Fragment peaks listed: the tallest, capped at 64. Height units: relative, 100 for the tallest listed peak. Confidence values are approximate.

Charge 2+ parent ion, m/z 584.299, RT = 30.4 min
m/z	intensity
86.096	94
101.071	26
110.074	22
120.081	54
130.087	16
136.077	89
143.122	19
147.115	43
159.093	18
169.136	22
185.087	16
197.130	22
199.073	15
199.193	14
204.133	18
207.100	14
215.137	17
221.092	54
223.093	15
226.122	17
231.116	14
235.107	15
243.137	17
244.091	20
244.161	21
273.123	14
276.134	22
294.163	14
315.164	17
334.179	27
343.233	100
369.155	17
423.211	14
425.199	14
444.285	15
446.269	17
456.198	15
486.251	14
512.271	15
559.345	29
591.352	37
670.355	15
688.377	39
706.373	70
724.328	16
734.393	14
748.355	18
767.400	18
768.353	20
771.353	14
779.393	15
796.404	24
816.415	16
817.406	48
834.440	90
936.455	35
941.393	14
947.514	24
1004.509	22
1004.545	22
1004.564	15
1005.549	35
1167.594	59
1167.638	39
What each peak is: Imm-L/I = 86.096; Imm-Q = 101.071; Imm-F = 120.081; y1-NH3 = 130.087; Imm-Y = 136.077; y1 = 147.115; PV-CO internal = 169.136; PV internal = 197.130; b2 = 221.092; b3 = 334.179; y3 = 343.233; y4 = 444.285; y5 = 591.352; y6-H2O = 688.377; y6 = 706.373; b6 = 724.328; y7-H2O = 816.415; y7-NH3 = 817.406; y7 = 834.440; y8 = 947.514; y9 = 1004.545
Putative IDs:
* YGIQDFTPVK	0.99
Calculated mass: 1166.5972 Da | Intensity explained: 53% | Bonds covered: 8 of 9 | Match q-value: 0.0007 | Species: Schistosoma haematobium | Order not fixed by the main ion series: P8-V9

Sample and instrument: Species of origin: Schistosoma haematobium. Sample details: run type: fraction series; strain: Egyptian strain; extract: OFFGEL fraction, trypsin digest; fraction: 9. Peptides were generated by digestion with trypsin. Recorded on TripleTOF 5600.